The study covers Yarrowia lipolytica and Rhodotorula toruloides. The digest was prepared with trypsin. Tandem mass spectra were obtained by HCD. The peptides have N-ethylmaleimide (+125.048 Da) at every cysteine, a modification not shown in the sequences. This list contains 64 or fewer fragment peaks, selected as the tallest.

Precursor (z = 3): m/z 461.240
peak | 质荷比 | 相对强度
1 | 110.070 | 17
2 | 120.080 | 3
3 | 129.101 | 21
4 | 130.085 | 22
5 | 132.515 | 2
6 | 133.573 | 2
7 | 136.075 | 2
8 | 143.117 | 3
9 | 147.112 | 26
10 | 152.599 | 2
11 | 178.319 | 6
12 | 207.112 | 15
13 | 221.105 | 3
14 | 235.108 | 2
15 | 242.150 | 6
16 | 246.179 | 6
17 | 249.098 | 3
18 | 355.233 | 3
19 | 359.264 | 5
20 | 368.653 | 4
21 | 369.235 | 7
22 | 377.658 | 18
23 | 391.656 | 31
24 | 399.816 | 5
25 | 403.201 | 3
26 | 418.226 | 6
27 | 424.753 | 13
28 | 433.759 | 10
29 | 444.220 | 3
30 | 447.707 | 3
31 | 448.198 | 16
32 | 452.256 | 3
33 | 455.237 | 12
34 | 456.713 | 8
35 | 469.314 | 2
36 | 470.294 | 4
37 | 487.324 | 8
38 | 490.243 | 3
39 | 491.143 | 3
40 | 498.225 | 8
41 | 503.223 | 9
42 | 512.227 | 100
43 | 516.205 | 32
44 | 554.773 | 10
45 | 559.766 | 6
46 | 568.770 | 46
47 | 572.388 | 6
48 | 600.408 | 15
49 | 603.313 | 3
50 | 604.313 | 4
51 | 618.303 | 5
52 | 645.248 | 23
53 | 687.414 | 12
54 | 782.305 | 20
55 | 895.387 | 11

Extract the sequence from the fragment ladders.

At charge 3+, a precursor m/z of 461.240 gives a neutral mass of 1380.698 Da.

y series (read from the C-terminus; start 19.018, water plus a proton):
y1 147.112: +128.094 = K
y2 246.179: +99.067 = V
y3 359.264: +113.085 = L/I
y4 487.324: +128.060 = Q
y5 600.408: +113.084 = L/I
From the last y ion to the whole peptide (MH+): 781.30 = a stretch that the mass alone does not identify

b series, read from the N-terminus, beginning at a proton (1.007):
b ion 516.205: +515.198 = a stretch that the mass alone does not identify
b ion 645.248: +129.043 = E
b ion 782.305: +137.057 = H
b ion 895.387: +113.082 = L/I

From these steps alone: [515.198]EHLQLVK. L is written for L/I.

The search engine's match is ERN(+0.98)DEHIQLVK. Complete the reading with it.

ERN(+0.98)D weighs 515.198, for the gap of 515.198.
Total: 1380.700 Da calculated, 1380.698 Da from the precursor.

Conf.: 0.95
Assignments: imm H 110.070 | y1-H2O 129.101 | y1-NH3 130.085 | y1 147.112 | IQ internal 242.150 | y2 246.179 | IQL internal 355.233 | y3 359.264 | y6^2 369.235 | b6^2 391.656 | y10^3 418.226 | y7-H2O^2 424.753 | y7^2 433.759 | b7^2 448.198 | p-H2O^3 455.237 | y4-H2O 469.314 | y4-NH3 470.294 | y4 487.324 | b8-H2O^2 503.223 | b8^2 512.227 | b4 516.205 | b9-H2O^2 559.766 | b9^2 568.770 | y5 600.408 | b10^2 618.303 | b5 645.248 | b6 782.305 | b7 895.387